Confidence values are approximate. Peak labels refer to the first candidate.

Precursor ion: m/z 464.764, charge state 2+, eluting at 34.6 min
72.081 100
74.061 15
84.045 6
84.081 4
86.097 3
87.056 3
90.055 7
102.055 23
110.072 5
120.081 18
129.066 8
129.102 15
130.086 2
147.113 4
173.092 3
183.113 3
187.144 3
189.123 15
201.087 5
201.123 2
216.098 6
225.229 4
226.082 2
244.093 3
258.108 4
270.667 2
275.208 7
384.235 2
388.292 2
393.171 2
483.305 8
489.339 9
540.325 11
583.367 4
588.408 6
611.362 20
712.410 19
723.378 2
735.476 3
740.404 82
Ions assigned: 72.081 is imm(V); 84.045 is imm(E-H2O); 86.097 is imm(L/I); 87.056 is imm(N); 90.055 is y1; 102.055 is imm(E); 129.066 is GA internal; 173.092 is AE-CO internal; 189.123 is y2; 201.087 is AE internal; 258.108 is GAE internal; 270.667 is b5++; 384.235 is b3; 483.305 is b4; 540.325 is b5; 583.367 is a6; 611.362 is b6; 712.410 is a7; 723.378 is b7-NH3; 740.404 is b7
Proposed peptide: RNLVGAEVA
Reliability: 99%
Formula: C39H69N13O13
Cleavages seen: 6 of 8
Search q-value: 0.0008
Stretches of unproven order: R1-L3

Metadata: Cleaved with trypsin. Which instrument and fragmentation? Q Exactive HF and HCD.